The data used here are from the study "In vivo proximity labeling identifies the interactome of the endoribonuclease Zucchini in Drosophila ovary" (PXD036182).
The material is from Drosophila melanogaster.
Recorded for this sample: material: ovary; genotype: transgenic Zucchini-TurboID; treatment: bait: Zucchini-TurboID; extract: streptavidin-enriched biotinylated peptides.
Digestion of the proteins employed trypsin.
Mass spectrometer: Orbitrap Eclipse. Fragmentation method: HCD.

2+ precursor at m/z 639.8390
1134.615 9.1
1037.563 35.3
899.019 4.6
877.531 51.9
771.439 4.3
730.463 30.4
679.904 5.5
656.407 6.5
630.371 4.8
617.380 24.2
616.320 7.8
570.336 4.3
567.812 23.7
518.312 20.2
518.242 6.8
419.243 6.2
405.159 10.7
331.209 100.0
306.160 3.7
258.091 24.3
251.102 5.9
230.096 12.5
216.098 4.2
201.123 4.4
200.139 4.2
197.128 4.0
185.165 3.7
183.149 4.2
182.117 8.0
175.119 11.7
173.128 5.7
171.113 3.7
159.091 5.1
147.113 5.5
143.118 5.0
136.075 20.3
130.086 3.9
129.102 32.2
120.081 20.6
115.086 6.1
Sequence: GSPC[Carbamidomethyl]FLVVIMR (99%)
Mods: carbamidomethylation on C4
Mass error: +0.8 ppm
Share of listed intensity explained: 52%
Protein: Anaphase-promoting complex subunit 4 (APC4, Q95R47)
Position in protein: 157-167
Fragment assignments: 877.53 is y7, 1037.56 is y8, 730.46 is y6, 258.09 is PC[Carbamidomethyl] internal, 617.38 is y5, 567.81 is y9^2+, 120.08 is imm. F, 518.31 is y4, 230.10 is PC[Carbamidomethyl]-CO internal, 175.12 is y1, 405.16 is PC[Carbamidomethyl]F internal, 1134.62 is y9, 518.24 is PC[Carbamidomethyl]FL internal, 419.24 is y3, 306.16 is y2